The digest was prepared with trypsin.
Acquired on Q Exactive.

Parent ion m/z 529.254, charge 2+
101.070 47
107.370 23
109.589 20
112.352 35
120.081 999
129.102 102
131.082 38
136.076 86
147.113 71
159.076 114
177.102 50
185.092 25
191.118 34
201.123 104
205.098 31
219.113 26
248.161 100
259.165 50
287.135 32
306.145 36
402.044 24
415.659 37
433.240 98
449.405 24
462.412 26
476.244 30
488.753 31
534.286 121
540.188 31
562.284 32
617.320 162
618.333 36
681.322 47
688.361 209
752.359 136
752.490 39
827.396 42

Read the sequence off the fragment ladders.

A neutral mass of 1056.493 Da follows from the precursor at m/z 529.254 with charge 2+.

y series, read from the C-terminus, beginning at water plus a proton (19.018):
y1 147.113: +128.095 = K
y2 248.161: +101.048 = T
y4 433.240: +185.079 = a gap, perhaps A + N, or G + Q
y5 534.286: +101.046 = T
y6 681.322: +147.036 = M(+15.99)
y7 752.359: +71.037 = A
Final y -> MH+: 305.14 = a stretch that the mass alone does not identify

The b ladder begins at 1.007 (a proton) and is read from the N-terminus:
b2 159.076: +158.069 = a gap, perhaps A + S, or G + T
b3 306.145: +147.069 = F

From these steps alone: [158.069]FAM[+15.9949]T[185.079]TK.

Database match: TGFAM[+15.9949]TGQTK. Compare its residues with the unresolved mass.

158.069: TG, 158.069 by calculation
185.079: GQ, 185.080 by calculation
The peptide's calculated mass is 1056.491 Da.

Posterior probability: 99%
Peak annotations:
147.113	y1
248.161	y2
433.240	y4
534.286	y5
681.322	y6
752.359	y7
159.076	b2
306.145	b3
129.102	y1-H2O
617.320	y6-CH4SO
688.361	y7-CH4SO
131.082	a2
177.102	GF-CO internal
191.118	FA-CO internal
205.098	GF internal
219.113	FA internal
287.135	TGQ internal
101.070	immonium Q
120.081	immonium F